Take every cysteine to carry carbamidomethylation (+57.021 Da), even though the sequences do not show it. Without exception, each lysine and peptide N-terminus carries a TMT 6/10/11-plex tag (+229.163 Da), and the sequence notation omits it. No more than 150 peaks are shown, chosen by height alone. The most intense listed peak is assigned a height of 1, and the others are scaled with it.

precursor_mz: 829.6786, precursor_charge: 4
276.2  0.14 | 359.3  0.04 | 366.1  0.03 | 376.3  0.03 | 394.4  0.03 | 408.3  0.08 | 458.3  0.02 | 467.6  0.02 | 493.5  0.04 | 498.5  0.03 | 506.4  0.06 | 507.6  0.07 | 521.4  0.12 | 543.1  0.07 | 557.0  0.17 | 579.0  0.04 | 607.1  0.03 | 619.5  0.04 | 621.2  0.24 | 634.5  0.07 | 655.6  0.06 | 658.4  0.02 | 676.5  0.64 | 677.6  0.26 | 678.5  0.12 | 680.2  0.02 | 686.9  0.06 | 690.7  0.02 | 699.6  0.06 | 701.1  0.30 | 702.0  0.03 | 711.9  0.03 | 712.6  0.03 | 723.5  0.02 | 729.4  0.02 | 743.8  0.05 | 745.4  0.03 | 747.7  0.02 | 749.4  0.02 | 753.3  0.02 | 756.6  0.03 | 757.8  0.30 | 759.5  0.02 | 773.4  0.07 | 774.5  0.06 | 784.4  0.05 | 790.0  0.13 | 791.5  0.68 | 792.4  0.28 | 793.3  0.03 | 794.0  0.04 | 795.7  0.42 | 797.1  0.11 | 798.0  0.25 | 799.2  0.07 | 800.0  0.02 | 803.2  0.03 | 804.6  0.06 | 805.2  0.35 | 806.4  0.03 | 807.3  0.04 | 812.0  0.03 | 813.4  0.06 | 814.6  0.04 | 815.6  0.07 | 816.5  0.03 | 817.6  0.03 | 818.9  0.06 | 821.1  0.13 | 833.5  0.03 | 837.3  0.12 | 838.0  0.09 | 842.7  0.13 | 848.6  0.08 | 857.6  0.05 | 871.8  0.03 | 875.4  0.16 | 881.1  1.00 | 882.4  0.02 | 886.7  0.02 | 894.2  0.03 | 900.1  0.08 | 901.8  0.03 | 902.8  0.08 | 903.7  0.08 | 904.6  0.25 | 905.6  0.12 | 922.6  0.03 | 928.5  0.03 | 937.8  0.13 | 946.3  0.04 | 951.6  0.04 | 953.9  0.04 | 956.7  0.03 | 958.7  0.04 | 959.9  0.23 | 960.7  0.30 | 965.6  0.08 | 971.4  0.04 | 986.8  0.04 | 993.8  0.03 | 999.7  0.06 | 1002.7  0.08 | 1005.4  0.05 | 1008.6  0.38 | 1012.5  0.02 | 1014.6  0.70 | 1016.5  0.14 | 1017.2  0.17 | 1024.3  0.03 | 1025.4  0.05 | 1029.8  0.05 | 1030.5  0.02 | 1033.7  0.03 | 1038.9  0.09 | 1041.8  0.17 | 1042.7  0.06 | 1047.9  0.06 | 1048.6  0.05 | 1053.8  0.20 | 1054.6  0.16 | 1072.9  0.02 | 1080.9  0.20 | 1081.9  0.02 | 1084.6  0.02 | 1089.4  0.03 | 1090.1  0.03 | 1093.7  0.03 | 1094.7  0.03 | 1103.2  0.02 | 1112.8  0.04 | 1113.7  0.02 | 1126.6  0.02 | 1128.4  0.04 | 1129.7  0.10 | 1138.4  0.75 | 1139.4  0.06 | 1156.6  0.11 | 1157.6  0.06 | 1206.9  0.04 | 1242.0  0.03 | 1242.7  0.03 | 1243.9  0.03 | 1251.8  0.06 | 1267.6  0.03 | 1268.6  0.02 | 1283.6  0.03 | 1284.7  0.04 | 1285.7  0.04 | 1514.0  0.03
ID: EVKPTVQCICMNLQDHLN[+0.9840]GLTETR
Certainty: very strong, 98%
Molecular formula: C134[13C]8H237N37[15N]2O45S3; Theoretical neutral mass: 3314.6827 Da; Share of listed intensity explained: 55%; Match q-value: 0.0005; Organism: Homo sapiens; Stretches of unproven order: P4-V6, C10-N12, T21-E22, T23-R24
Ions assigned: 276.2 = y2; 359.3 = b1; 408.3 = b3++; 458.3 = b2; 506.4 = y4; 521.4 = y9++; 557.0 = b6++; 619.5 = y5; 621.2 = b7++; 676.5 = y6; 677.6 = y6 iso1; 701.1 = b8++; 757.8 = b9++; 791.5 = y7; 792.4 = y7 iso1; 805.2 = b16+++; 815.6 = b3; 816.5 = b3 iso1; 842.7 = b17+++; 881.1 = b18+++; 904.6 = y8; 905.6 = y8 iso1; 937.8 = b20+++; 959.9 = b12++; 1014.6 = b22+++; 1016.5 = b13++; 1038.9 = y17++; 1041.8 = y9; 1042.7 = y9 iso1; 1080.9 = b14++; 1112.8 = b6; 1113.7 = b6 iso1; 1138.4 = b15++; 1156.6 = y10; 1157.6 = y10 iso1; 1284.7 = y11; 1285.7 = y11 iso1; 1514.0 = b9

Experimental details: The sample material stems from Homo sapiens. Digestion of the proteins employed trypsin. Peptides were fragmented with CID and the spectra were recorded on Orbitrap Fusion Lumos. The fragment scans are low resolution (about ±0.5 m/z).